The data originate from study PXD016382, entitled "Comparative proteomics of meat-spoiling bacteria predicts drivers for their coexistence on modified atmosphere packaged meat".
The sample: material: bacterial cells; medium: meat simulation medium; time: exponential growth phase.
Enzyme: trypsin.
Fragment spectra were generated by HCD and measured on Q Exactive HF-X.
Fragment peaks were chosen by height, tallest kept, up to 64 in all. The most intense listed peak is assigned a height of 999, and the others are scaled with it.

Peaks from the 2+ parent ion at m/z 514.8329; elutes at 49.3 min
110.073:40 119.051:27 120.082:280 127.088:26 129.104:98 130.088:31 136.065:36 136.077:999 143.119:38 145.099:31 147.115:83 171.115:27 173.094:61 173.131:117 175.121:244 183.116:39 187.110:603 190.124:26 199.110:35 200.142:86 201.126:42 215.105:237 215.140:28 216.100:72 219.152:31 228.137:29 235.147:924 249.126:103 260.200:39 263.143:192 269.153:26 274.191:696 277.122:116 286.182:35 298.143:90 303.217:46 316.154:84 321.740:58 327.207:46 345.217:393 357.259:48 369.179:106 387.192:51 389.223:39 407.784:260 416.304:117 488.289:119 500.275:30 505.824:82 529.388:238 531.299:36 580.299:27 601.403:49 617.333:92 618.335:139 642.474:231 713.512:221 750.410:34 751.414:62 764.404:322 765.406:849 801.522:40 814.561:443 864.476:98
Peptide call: DVTALLLKR
Estimated confidence: 99%
PTMs: none
Formula: C46H85N13O13
Monoisotopic mass: 1027.6390 Da
Error: +11.9 ppm
Share of listed intensity explained: 32%
Cleavages seen: 7 of 8
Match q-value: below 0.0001
Protein match: Ribosome-binding factor A (rbfA, A0AB35FXD5)
Stretches of unproven order: D1-V2
Peak assignments: 187.110 (a2); 814.561 (y7); 407.784 (y7++); 175.121 (y1); 529.388 (y4); 215.105 (b2); 642.474 (y5); 713.512 (y6); 416.304 (y3); 369.179 (b4-H2O); 298.143 (b3-H2O); 316.154 (b3); 505.824 (p-H2O++); 321.740 (y5++); 387.192 (b4); 357.259 (y6++); 303.217 (y2); 286.182 (int. TAL); 500.275 (b5)